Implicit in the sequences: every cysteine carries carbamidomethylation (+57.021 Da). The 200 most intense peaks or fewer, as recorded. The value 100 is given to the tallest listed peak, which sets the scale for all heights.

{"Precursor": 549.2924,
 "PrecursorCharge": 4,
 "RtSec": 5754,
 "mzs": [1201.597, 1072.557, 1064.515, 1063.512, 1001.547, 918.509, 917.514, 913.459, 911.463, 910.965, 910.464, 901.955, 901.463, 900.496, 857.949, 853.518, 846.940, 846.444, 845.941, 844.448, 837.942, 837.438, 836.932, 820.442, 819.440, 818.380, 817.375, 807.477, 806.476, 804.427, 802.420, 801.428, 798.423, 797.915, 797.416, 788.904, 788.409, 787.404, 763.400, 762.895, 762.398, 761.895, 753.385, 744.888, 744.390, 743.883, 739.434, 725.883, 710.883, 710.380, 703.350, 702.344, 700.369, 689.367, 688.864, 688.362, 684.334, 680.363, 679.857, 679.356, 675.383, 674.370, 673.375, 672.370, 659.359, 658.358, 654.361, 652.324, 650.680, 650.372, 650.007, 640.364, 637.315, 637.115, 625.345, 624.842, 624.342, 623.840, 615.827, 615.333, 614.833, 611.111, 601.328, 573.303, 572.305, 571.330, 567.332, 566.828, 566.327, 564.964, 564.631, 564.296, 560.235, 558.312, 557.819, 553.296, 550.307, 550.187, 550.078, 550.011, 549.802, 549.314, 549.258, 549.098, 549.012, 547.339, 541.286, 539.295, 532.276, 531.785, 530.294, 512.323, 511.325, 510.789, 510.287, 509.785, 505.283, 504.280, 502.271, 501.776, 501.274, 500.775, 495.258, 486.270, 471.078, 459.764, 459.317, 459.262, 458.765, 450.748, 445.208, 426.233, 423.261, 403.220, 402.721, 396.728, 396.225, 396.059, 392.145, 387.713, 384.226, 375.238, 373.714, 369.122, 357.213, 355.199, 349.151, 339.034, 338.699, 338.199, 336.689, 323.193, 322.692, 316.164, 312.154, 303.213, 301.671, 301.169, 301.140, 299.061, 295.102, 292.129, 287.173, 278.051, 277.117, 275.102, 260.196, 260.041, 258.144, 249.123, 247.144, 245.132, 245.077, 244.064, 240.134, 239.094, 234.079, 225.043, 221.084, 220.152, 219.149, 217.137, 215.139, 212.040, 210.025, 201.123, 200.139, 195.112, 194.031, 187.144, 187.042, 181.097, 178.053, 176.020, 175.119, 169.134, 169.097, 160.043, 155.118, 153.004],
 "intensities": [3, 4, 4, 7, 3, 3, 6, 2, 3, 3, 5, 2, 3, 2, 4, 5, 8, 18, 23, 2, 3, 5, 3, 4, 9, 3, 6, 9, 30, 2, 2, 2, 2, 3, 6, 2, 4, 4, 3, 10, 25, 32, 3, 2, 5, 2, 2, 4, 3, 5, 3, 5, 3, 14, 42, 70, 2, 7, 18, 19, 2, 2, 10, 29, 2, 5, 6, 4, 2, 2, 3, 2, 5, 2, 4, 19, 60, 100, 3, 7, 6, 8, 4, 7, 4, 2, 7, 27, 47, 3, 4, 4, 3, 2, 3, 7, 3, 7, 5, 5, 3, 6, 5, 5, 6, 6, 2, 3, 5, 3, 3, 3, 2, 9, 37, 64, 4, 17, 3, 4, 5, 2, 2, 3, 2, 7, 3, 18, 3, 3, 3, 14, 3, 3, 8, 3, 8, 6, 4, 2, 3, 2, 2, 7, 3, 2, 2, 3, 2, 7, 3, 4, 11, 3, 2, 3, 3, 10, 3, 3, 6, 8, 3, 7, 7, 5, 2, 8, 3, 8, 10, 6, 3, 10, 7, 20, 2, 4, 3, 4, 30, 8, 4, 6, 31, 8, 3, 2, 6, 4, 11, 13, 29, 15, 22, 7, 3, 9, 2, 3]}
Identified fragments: 175.12 is y1+ +R, 303.21 is y2+ +K, 459.32 is y3+ +R, 675.38 is y5+ +SE, 338.20 is y5++, 804.43 is y6+ +E, 402.72 is y6++, 917.51 is y7+ +L, 459.26 is y7++, 509.79 is y8++ +T, 566.33 is y9++ +I, 623.84 is y10++ +D, 688.36 is y11++ +E, 761.90 is y12++ +F, 797.42 is y13++ +A, 845.94 is y14++ +P, 564.30 is y14+++, 910.46 is y15++ +E, 650.01 is y16+++ +K, 247.14 is b2+ +FV, 375.24 is b3+ +K, 504.28 is b4+ +E, 601.33 is b5+ +P, 301.17 is b5++, 672.37 is b6+ +A, 336.69 is b6++, 819.44 is b7+ +F, 1063.51 is b9+ +ED, 571.33 is y4-NH3+, 658.36 is y5-NH3+, 787.40 is y6-NH3+, 900.50 is y7-NH3+, 450.75 is y7-NH3++, 500.78 is y8-H2O++, 501.27 is y8-NH3++, 557.82 is y9-NH3++, 614.83 is y10-H2O++, 615.33 is y10-NH3++, 679.36 is y11-H2O++, 753.39 is y12-NH3++, 836.93 is y14-H2O++, 901.46 is y15-H2O++, 486.27 is b4-H2O+, 654.36 is b6-H2O+, 801.43 is b7-H2O+, 802.42 is b7-NH3+, 219.15 is a2+, 169.10 is internal PA, 187.14 is internal IT-CO, 215.14 is internal IT, 240.13 is internal KE-H2O, 245.08 is internal ED, 249.12 is internal FE-CO, 258.14 is internal KE, 277.12 is internal FE, 316.16 is internal PAF, 355.20 is internal KEP, 357.21 is internal VKE, 392.15 is internal FED, 426.23 is internal KEPA, 445.21 is internal EPAF, 560.24 is internal PAFED, 220.15 is a2+ M+1, 301.67 is b5++ M+1, 338.70 is y5++ M+1, 403.22 is y6++ M+1, 459.76 is y7++ M+1, 501.78 is y8-NH3++ M+1, 505.28 is b4+ M+1, 510.29 is y8++ M+1, 510.79 is y8++ M+2, 564.63 is y14+++ M+1, 564.96 is y14+++ M+2, 566.83 is y9++ M+1, 567.33 is y9++ M+2, 624.34 is y10++ M+1, 624.84 is y10++ M+2, 625.35 is y10++ M+3, 659.36 is y5-NH3+ M+1, 673.38 is b6+ M+1, 679.86 is y11-H2O++ M+1, 680.36 is y11-H2O++ M+2, 688.86 is y11++ M+1, 689.37 is y11++ M+2, 762.40 is y12++ M+1, 762.90 is y12++ M+2, 763.40 is y12++ M+3, 788.41 is y6-NH3+ M+1, 797.92 is y13++ M+1, 798.42 is y13++ M+2, 820.44 is b7+ M+1, 837.44 is y14-H2O++ M+1, 837.94 is y14-H2O++ M+2, 846.44 is y14++ M+1, 846.94 is y14++ M+2, 910.97 is y15++ M+1, 911.46 is y15++ M+2, 1064.52 is b9+ M+1
Proposed peptide: FVKEPAFEDITLESERKR [almost certain, 99%]
Precursor error: -1.1 ppm
Explained intensity: 66%
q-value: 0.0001
Residues whose order the peaks leave open: F1-V2, S14-E15

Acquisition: Species listed for the study: Homo sapiens and Mus musculus. Digestion of the proteins employed trypsin. The instrument in this experiment was Q Exactive.